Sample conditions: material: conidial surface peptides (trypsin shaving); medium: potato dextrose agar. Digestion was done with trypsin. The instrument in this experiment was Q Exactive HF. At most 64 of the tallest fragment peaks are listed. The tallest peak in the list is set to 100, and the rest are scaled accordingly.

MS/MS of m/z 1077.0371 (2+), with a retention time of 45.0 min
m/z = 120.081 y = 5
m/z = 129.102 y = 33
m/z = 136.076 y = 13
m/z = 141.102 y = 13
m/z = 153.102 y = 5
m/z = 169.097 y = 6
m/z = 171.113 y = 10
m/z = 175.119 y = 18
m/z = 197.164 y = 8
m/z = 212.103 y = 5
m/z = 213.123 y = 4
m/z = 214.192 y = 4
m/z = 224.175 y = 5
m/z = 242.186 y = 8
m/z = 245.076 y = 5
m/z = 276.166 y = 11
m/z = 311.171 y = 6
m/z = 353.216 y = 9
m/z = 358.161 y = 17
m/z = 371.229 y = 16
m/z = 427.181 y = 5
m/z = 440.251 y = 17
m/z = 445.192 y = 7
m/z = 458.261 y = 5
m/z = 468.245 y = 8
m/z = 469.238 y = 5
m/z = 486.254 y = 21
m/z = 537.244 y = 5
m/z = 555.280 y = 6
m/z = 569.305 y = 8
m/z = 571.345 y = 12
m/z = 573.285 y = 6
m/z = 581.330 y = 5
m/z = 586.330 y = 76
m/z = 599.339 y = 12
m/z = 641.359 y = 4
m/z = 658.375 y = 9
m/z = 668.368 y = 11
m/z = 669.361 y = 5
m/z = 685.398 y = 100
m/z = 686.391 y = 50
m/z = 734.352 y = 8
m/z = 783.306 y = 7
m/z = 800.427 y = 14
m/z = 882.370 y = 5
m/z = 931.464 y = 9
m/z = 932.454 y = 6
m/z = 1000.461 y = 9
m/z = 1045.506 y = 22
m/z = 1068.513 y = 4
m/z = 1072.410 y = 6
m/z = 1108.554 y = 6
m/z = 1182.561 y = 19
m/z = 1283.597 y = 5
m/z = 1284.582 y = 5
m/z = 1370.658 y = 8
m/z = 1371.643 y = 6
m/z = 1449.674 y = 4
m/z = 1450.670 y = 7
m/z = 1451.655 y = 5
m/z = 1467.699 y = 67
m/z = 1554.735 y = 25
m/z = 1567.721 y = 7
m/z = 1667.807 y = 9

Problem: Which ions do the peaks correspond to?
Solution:
* 175.119 = y1
* 212.103 = internal PN
* 214.192 = a2
* 224.175 = b2-H2O
* 242.186 = b2
* 245.076 = internal ED
* 276.166 = y2
* 311.171 = internal VPN
* 353.216 = b3-H2O
* 358.161 = internal LED
* 371.229 = b3
* 445.192 = internal EDLS
* 458.261 = a4
* 468.245 = b4-H2O
* 486.254 = b4
* 537.244 = internal PSTHN
* 569.305 = y5-NH3
* 571.345 = a5
* 581.330 = b5-H2O
* 586.330 = y5
* 599.339 = b5
* 668.368 = b6-H2O
* 685.398 = y6
* 734.352 = y13++
* 800.427 = y7
* 931.464 = y8
* 1045.506 = y9
* 1068.513 = p-NH3++
* 1108.554 = b10
* 1182.561 = y10
* 1370.658 = y12
* 1449.674 = y13-H2O
* 1450.670 = b13-H2O
* 1451.655 = b13-NH3
* 1467.699 = y13
* 1554.735 = y14
* 1567.721 = b14
* 1667.807 = y15

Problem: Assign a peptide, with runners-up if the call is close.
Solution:
1) KLEDLSPSTHNMDVPNVTR, probability 99%